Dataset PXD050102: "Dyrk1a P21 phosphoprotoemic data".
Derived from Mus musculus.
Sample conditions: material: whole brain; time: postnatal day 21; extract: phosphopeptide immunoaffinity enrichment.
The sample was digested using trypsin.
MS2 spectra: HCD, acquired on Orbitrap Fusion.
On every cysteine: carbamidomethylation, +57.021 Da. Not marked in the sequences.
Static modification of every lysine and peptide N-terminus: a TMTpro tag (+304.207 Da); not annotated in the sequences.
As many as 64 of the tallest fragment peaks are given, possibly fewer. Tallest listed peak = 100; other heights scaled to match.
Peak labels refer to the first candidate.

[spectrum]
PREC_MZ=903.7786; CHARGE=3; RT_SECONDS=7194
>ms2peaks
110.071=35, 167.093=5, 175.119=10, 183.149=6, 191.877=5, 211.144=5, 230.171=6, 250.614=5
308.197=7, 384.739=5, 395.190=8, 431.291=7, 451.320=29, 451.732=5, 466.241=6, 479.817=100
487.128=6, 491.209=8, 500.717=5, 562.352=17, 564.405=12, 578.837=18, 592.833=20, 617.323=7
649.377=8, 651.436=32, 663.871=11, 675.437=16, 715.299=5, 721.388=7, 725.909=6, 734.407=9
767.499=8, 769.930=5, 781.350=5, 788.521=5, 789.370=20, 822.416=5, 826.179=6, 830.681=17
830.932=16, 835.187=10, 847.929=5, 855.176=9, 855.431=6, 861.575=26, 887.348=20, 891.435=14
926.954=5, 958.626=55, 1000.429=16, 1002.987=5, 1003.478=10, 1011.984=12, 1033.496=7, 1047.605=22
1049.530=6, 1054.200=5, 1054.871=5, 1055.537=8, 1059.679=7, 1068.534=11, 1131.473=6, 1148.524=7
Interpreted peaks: int PI-CO = 183.149; int PI = 211.144; int PPI = 308.197; y5^2+ = 431.291; y1 = 451.320; y6^2+ = 479.817; y2 = 564.405; b4-H3PO4 = 617.323; y3 = 651.436; b4 = 715.299; b6-H3PO4 = 789.370; y5 = 861.575; b6 = 887.348; y6 = 958.626; b7 = 1000.429; b8-H3PO4 = 1033.496; y17^2+ = 1055.537; y7 = 1059.679; b8 = 1131.473; b9-H3PO4 = 1148.524
Possible peptides:
- AGS(+79.97)DGDIMDSSTETPPISIK [high]
Mods: phosphorylation on S3
Formula: C99[13C]14H188N23[15N]4O44PS
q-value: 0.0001
Protein's organism: Mus musculus